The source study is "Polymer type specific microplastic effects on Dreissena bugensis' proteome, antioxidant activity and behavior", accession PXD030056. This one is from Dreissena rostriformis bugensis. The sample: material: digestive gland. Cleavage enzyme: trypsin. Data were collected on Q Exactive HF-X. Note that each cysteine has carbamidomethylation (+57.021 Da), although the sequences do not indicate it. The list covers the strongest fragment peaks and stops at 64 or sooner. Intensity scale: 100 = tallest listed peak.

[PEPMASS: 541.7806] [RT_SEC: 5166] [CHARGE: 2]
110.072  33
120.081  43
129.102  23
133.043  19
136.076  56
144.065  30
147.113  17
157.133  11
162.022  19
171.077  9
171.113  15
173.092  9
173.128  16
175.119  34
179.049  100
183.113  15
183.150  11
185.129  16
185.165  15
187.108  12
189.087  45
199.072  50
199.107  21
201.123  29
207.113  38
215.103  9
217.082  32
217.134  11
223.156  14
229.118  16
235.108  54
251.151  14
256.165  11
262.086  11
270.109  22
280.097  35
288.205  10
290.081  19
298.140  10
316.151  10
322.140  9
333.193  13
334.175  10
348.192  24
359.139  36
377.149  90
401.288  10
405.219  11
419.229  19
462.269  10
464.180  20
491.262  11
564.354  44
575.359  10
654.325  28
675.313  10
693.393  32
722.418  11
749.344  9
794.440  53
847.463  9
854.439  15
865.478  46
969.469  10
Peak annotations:
- y1 +K, 147.113
- y2 +W, 333.193
- y4 +GT, 491.262
- y5 +Y, 654.325
- y7 +SI, 854.439
- y8 +D, 969.469
- b2 +LD, 229.118
- b3 +S, 316.151
- y1-H2O, 129.102
- b3-H2O, 298.140
- a2, 201.123
- Imm-Y, 136.076
Likeliest peptide: LDSIYGTWK
Confidence: high
Elemental formula: C51H75N11O15 | Calculated mass: 1081.5444 Da | Mass error: +2.1 ppm | Share of listed intensity explained: 16% | Bonds covered: 7 of 8 | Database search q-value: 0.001 | Protein match: Large ribosomal subunit protein uL4 C-terminal domain-containing protein (DPMN_106586, A0A9D4QJX5) | Position in protein: 258-266
Likely co-fragmented peptide: DTATEYLLR (2+, m/z 541.28): y1 175.119, b2 217.082, y2 288.205, y3 401.288, y4 564.354, y5 693.393, y6 794.440, y7 865.478